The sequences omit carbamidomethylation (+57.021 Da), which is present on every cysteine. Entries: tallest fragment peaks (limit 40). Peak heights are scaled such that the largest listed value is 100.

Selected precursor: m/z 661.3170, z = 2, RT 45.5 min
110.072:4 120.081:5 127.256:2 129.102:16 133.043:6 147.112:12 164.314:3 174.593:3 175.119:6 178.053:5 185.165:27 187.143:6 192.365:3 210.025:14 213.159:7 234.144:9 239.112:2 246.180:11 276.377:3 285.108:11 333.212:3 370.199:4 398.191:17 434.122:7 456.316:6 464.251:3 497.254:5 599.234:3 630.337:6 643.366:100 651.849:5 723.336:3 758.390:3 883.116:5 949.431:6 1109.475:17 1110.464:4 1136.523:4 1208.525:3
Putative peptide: IVCENNQMVSK, probability 99%
Formula: C53H92N16O19S2; Error: +2.1 ppm; Cleavages seen: 7 of 10; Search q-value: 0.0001
Fragment annotation: y1 147.112; y2 234.144; y3 333.212; y4 464.251; y8 949.431; y9 1109.475; y10 1208.525; b2 213.159; y1-18 129.102; a2 185.165; Imm-C(cam) 133.043

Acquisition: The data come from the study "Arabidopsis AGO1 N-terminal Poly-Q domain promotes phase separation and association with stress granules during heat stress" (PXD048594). The sample analysed here came from Arabidopsis thaliana. Conditions of this sample: material: seedlings, GFP immunoprecipitate. Digest: trypsin. These spectra were measured on Q Exactive Plus.